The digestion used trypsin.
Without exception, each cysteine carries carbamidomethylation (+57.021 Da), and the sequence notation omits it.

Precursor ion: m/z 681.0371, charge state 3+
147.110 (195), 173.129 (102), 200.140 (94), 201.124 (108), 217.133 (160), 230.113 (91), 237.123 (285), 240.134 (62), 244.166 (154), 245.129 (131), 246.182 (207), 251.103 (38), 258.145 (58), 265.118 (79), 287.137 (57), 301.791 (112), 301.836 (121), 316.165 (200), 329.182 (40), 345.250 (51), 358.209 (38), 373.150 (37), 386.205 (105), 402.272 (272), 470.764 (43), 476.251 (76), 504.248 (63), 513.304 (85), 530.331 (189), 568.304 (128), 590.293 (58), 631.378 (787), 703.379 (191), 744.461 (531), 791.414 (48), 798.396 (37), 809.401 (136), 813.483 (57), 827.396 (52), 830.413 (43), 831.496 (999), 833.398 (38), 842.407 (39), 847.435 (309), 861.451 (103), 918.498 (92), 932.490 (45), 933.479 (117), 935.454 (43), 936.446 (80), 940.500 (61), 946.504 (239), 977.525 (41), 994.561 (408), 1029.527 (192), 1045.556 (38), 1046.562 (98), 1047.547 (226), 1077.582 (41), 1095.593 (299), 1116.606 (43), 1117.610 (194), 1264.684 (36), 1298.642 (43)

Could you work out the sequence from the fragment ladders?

At charge 3+, a precursor m/z of 681.0371 gives a neutral mass of 2040.089 Da.

The y series goes from the C-terminus, and its starting value is water plus a proton (19.018):
y2 246.182: +227.164 = possibly K + V
y3 345.250: +99.068 = V
y4 402.272: +57.022 = G
y5 530.331: +128.059 = Q
y6 631.378: +101.047 = T
y7 744.461: +113.083 = L/I
y8 831.496: +87.035 = S
y9 994.561: +163.065 = Y
Delta (MH+ - last y): 1046.54 = a gap that this step does not resolve

Start at 1.007 (a proton) and follow the b series from the N-terminus:
b2 200.140: +199.133 = possibly A + K
b3 329.182: +129.042 = E
b4 476.251: +147.069 = F
b5 590.293: +114.042 = N
b6 703.379: +113.086 = L/I
b8 847.435: +144.056 = possibly G + S
b9 946.504: +99.069 = V
b10 1047.547: +101.043 = T

That gives <gap 199.133>EFNL<gap 144.056>VTYSLTQGV<gap 227.164>; these steps do not settle the rest. Leu and Ile weigh the same, so both are written L.

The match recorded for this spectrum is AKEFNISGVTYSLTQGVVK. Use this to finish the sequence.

AK weighs 199.132, for the gap of 199.133.
SG weighs 144.053, for the gap of 144.056.
VK weighs 227.163, for the gap of 227.164.
Total: 2040.089 Da calculated, 2040.089 Da from the precursor.

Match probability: 99%
Identified fragments: y2 246.18 | y3 345.25 | y3(2+) 173.13 | y4 402.27 | y5 530.33 | y6 631.38 | y7 744.46 | y8 831.50 | y9 994.56 | b2 200.14 | b3 329.18 | b4 476.25 | b5 590.29 | b6 703.38 | b8 847.44 | b9 946.50 | b10 1047.55 | y5-NH3 513.30 | y8-H2O 813.48 | y9-NH3 977.53 | b4-NH3(2+) 230.11 | b5-NH3(2+) 287.14 | b8-NH3 830.41 | int(IS) 201.12 | int(TY-CO) 237.12 | int(KE-H2O) 240.13 | int(YS) 251.10 | int(KE) 258.15 | int(TY) 265.12 | int(TQGV) 386.21 | int(EFNI) 504.25
Likely co-fragmented peptide: PFALASCSIGLPK (2+, m/z 680.87): y2 244.17 | b2 245.13 | b3 316.17 | y8 861.45 | y9 932.49 | y11 1116.61